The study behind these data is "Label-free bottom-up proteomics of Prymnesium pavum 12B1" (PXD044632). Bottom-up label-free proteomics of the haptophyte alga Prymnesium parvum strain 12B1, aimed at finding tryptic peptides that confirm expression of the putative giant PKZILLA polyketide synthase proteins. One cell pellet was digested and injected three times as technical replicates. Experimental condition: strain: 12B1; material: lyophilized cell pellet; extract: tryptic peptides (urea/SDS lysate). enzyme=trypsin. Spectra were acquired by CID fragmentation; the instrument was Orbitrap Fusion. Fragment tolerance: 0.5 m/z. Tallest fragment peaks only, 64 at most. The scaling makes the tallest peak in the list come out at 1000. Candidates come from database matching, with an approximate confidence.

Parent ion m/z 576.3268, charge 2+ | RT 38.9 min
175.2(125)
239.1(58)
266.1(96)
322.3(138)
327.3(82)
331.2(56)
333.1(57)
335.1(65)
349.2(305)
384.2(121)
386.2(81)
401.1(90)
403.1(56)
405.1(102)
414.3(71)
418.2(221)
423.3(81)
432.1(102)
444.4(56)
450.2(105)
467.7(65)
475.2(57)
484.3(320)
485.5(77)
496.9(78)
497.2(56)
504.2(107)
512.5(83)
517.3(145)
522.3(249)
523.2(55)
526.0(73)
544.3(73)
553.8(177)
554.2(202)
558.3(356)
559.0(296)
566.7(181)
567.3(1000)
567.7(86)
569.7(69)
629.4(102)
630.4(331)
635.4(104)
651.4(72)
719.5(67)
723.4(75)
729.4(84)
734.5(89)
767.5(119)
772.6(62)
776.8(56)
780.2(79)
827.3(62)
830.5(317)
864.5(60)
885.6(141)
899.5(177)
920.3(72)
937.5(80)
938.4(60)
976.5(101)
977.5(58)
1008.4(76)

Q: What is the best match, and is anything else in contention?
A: ALHTVLVGEGR
Certainty: 0.99

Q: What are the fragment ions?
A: y1 +R at 175.2, y4 +GEG at 418.2, y5 +V at 517.3, y6 +L at 630.4, y7 +V at 729.4, y8 +T at 830.5, y9++ +H at 484.3, b3 +ALH at 322.3, b4 +T at 423.3, b5 +V at 522.3, b6 +L at 635.4, b7 +V at 734.5, b10 +GEG at 977.5, b4-H2O at 405.1, b5-H2O at 504.2, parent-H2O++ at 567.3, b5 isotope at 523.2

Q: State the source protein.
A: Ion transport domain-containing protein (AB1Y20_016059, A0AB34JZJ7), residues 259 to 269.

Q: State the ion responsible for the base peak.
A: m/z 567.3: parent-H2O++, the whole peptide after loss of water.